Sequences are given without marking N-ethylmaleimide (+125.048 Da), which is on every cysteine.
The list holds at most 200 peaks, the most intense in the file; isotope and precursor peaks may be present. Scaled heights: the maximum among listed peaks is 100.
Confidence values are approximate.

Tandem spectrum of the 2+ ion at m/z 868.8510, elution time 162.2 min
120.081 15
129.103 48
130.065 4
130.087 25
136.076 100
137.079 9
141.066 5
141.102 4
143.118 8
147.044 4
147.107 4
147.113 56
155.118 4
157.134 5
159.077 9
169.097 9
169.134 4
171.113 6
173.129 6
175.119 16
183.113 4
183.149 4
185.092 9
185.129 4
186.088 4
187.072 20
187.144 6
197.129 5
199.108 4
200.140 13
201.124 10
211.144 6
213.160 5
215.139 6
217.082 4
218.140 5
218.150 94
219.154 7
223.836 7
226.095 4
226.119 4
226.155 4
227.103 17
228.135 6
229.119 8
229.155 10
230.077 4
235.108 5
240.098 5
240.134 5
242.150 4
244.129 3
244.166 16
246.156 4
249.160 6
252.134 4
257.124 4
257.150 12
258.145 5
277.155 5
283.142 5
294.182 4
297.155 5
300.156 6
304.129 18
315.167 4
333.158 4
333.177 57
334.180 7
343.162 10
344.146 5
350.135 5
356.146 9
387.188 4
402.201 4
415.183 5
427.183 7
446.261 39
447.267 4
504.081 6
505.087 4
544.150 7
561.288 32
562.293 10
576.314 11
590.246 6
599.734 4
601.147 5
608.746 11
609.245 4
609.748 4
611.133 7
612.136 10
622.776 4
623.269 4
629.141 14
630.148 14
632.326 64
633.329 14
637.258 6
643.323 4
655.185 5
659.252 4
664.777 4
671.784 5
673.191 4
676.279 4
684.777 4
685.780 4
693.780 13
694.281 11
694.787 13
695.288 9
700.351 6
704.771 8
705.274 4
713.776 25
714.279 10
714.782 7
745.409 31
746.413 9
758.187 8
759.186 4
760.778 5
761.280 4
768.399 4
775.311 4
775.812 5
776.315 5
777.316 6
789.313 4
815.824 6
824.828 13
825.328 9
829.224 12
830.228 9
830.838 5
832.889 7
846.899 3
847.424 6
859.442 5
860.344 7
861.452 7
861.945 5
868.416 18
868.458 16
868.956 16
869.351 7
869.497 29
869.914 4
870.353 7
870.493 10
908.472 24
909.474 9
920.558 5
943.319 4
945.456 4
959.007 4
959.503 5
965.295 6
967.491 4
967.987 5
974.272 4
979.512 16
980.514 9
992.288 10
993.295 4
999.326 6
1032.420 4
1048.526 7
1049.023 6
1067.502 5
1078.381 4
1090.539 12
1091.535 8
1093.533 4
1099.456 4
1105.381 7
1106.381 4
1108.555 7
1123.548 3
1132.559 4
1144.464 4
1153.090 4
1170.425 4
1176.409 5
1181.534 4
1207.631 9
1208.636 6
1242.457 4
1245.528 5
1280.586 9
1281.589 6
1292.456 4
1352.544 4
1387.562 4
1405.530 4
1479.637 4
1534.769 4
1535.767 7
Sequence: DAYPEEAYIADLDAK with an iron(III) ion in place of three protons (+52.911 Da) (unlocalised) - 90%
Interpreted peaks:
* 129.10 = y1-H2O
* 130.09 = y1-NH3
* 136.08 = Imm-Y
* 137.08 = Imm-Y iso1
* 147.11 = y1
* 157.13 = internal IA-CO
* 159.08 = a2
* 185.13 = internal IA
* 187.07 = b2
* 200.14 = y2-H2O
* 201.12 = y2-NH3
* 218.15 = y2
* 219.15 = y2 iso1
* 229.12 = internal DL
* 235.11 = internal AY
* 249.16 = internal YI-CO
* 277.16 = internal YI
* 300.16 = internal IAD
* 315.17 = y3-H2O
* 333.18 = y3
* 334.18 = y3 iso1
* 344.15 = internal DLD
* 350.14 = b3
* 415.18 = internal ADLD
* 446.26 = y4
* 447.27 = y4 iso1
* 561.29 = y5
* 562.29 = y5 iso1
* 601.15 = a5
* 611.13 = b5-H2O
* 629.14 = b5
* 632.33 = y6
* 633.33 = y6 iso1
* 745.41 = y7
* 746.41 = y7 iso1
* 758.19 = b6
* 759.19 = b6 iso1
* 775.81 = y13^2
* 776.32 = y13^2 iso1
* 829.22 = b7
* 830.23 = b7 iso1
* 908.47 = y8
* 909.47 = y8 iso1
* 974.27 = b8-H2O
* 979.51 = y9
* 980.51 = y9 iso1
* 992.29 = b8
* 993.30 = b8 iso1
* 1090.54 = y10-H2O
* 1091.54 = y10-H2O iso1
* 1108.56 = y10
* 1176.41 = b10
* 1387.56 = y12

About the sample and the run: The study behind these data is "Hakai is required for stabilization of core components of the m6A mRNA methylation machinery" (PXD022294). Derived from Drosophila melanogaster. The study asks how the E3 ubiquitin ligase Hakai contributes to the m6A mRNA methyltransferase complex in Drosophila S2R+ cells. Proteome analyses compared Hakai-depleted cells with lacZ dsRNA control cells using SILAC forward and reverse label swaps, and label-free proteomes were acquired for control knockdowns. Recorded for this sample: strain: S2R+; material: cells; genotype: control knockdown (lacZ dsRNA). The enzyme used for digestion was trypsin. The mass spectrometer used was Q Exactive Plus, with HCD as the fragmentation method.